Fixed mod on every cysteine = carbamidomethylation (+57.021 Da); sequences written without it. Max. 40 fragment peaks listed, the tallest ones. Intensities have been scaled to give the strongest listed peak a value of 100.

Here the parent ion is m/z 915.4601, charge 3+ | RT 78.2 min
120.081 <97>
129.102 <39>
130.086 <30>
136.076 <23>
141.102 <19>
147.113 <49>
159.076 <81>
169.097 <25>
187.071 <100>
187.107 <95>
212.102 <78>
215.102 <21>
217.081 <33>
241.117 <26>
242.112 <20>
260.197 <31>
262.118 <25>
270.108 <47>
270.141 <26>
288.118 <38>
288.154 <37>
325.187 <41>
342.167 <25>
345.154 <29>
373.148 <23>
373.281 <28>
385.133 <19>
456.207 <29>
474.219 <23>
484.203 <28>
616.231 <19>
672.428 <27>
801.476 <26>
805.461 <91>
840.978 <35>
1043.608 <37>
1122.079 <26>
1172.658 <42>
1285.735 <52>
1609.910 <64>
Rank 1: DATN[Deamidated]VGDEGGFAPNILENKEGLELLK
Estimated confidence: 0.98
Close rivals: nothing close
Elemental formula: C119H190N30O44; Monoisotopic mass: 2743.3552 Da; Mass error: +1.2 ppm; Explained intensity: 83%; Backbone bonds with an ion: 13 of 25; Source protein: Alpha-enolase (ENO1, P06733); Taxon: Homo sapiens; Precursor neutral mass: 2743.358 Da; Residues the ladder does not order: D1-A2, N4-V5, G6-F11, P13-I15, N18-K19, G21-E23
Assigned peaks: 120.081 imm. F; 129.102 y1-H2O; 130.086 y1-NH3; 141.102 internal AP-CO; 147.113 y1; 159.076 a2; 169.097 internal AP; 187.071 b2; 187.107 internal N[Deamidated]V-CO; 212.102 internal PN; 215.102 internal N[Deamidated]V; 217.081 internal TN[Deamidated]; 260.197 y2; 262.118 internal GGF; 270.108 b3-H2O; 288.118 b3; 325.187 internal PNI; 373.281 y3; 385.133 b4-H2O; 484.203 b5-H2O; 672.428 y6; 801.476 y7; 805.461 y14(2+); 840.978 y15(2+); 1043.608 y9; 1122.079 y21(2+); 1172.658 y10; 1285.735 y11; 1609.910 y14

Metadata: Biological source: Homo sapiens. The sample: strain: SW480; material: cells; extract: cytoplasmic fraction; treatment: KP772; method: shotgun LC-MS/MS, Q Exactive. Proteolysis was carried out with trypsin. Dissociation method: HCD.